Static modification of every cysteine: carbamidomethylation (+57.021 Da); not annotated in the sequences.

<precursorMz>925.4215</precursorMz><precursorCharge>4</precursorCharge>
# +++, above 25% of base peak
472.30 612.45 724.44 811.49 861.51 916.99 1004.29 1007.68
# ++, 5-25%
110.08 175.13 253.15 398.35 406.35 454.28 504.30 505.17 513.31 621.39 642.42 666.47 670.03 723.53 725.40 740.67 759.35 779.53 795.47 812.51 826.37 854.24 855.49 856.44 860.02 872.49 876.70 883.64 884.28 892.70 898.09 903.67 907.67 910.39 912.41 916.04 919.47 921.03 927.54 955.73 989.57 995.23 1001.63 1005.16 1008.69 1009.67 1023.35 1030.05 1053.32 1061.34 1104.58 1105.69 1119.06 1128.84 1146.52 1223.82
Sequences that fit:
1) FLHDVFDDDNEDDNPSNTKQ[+0.9840]ESKPVSPVHTDR | 40%
2) FLHDVFDDDNEDDNPSNTKQESKPVSPVHTDR selected as M+1 | 25%
3) FLHDVFDDDNEDDNPSN[+0.9840]TKQESKPVSPVHTDR | 20%
4) FLHDVFDDDNEDDN[+0.9840]PSNTKQESKPVSPVHTDR | 10%
Protein: Alpha-galactosidase (TGME49_254880, S8FD94); Location: 71-102; Protein's organism: Toxoplasma gondii; Observed mass: 3697.657 Da
Fragment ions under the best match: 175.13 (y1); 724.44 (y6); 811.49 (y7); 406.35 (y7^2); 1007.68 (y9); 912.41 (y16^2); 1004.29 (y18^2); 1119.06 (y20^2); 398.35 (b3); 513.31 (b4); 612.45 (b5); 989.57 (b8); 1104.58 (b9); 856.44 (b7-18); 855.49 (y15^2 or b22^3); 921.03 (parent-18^4); 110.08 (imm H); 725.40 (y6 iso1); 812.51 (y7 iso1); 1008.69 (y9 iso1); 1105.69 (b9 iso1)

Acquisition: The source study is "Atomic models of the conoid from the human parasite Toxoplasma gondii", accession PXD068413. This sample is of Toxoplasma gondii origin. The digesting enzyme was trypsin. These spectra were measured on Orbitrap Eclipse. Fragment tolerance: 0.5 m/z.